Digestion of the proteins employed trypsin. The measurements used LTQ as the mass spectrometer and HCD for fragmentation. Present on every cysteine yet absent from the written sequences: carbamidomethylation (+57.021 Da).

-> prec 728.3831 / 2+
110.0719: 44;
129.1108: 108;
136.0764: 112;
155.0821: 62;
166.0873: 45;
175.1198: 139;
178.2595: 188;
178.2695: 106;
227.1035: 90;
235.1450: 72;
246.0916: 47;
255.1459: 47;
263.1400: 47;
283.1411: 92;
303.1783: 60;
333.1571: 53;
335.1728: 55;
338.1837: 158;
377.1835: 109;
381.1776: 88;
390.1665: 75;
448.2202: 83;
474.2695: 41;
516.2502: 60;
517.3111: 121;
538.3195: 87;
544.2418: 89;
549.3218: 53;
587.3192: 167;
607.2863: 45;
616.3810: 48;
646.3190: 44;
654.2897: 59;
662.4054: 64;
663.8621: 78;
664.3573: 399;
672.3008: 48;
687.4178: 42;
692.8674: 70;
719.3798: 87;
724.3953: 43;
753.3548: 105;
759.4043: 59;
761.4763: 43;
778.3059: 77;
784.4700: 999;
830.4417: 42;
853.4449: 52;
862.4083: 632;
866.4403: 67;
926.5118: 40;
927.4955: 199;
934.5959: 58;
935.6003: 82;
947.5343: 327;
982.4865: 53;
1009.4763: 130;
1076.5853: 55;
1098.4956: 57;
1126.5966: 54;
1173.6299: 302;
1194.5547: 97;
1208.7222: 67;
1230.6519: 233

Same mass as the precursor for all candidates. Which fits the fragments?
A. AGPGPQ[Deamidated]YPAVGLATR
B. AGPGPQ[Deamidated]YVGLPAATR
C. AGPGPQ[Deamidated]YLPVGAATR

A = AGPGPQ[Deamidated]YPAVGLATR. Series b and y, matched ions: 15 for A, 12 for B and 12 for C.

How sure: 0.98
Peaks accounted for: 136.0764 = immonium Y, 155.0821 = internal-GP, 175.1198 = y1+, 227.1035 = internal-PQ[Deamidated], 255.1459 = a4+, 283.1411 = b4+, 381.1776 = internal-PGPQ[Deamidated], 390.1665 = internal-PQ[Deamidated]Y, 474.2695 = y9++, 517.3111 = y5+, 544.2418 = internal-PGPQ[Deamidated]Y, 587.3192 = y11++, 616.3810 = y6+, 654.2897 = b7-H2O+, 664.3573 = y13++, 672.3008 = b7+, 687.4178 = y7+, 692.8674 = y14++, 719.3798 = prec-H2O++, 784.4700 = y8+, 947.5343 = y9+, 1076.5853 = y10+, 1173.6299 = y11+, 1230.6519 = y12+